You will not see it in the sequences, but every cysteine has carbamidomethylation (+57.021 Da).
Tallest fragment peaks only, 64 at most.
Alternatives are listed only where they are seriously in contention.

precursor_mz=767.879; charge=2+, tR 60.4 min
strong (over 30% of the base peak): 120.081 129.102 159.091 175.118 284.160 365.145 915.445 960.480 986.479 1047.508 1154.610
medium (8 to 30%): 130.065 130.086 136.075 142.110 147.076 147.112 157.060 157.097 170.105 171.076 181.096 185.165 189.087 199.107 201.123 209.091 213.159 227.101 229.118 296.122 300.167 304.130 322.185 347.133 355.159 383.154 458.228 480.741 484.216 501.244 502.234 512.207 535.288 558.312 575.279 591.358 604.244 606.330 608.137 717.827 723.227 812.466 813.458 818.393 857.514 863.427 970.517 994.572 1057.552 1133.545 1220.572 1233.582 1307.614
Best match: TSLWSPGAEAGTMVK
How sure: 0.99
Modifications: none
Elemental formula: C67H107N17O22S
Calculated monoisotopic mass: 1533.7497 Da
Bonds covered: 8 of 14
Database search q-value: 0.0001
Source protein: Dead end protein homolog 1 (Dnd1, Q6VY05)
Protein positions: 337-351
Species: Mus musculus
Measured neutral mass: 1533.743 Da
Stretches of unproven order: T1-S2, G7-E9, G11-V14
Annotated peaks:
* 129.102 = y1-H2O+
* 130.086 = y1-NH3+
* 147.112 = y1+
* 159.091 = imm. W
* 171.076 = b2-H2O+
* 189.087 = b2+
* 284.160 = b3-H2O+
* 355.159 = int PGAE
* 480.741 = y10++
* 535.288 = y5+
* 575.279 = b5+
* 606.330 = y6+
* 863.427 = y9+
* 960.480 = y10+
* 1047.508 = y11+
* 1233.582 = y12+
Probably mixed in: EPSSFAPMEHVFR (2+, m/z 767.36): y1+ 175.118, b2+ 227.101, y2+ 322.185, y4+ 558.312, y6+ 818.393, y7+ 915.445, y8+ 986.479, y9+ 1133.545, y11+ 1307.614

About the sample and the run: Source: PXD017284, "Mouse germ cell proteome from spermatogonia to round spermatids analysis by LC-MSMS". This sample is of Mus musculus origin. Experimental condition: material: male germ cells; fraction: fraction 3. The enzyme used for digestion was trypsin. MS instrument: Q Exactive HF | fragmentation: HCD.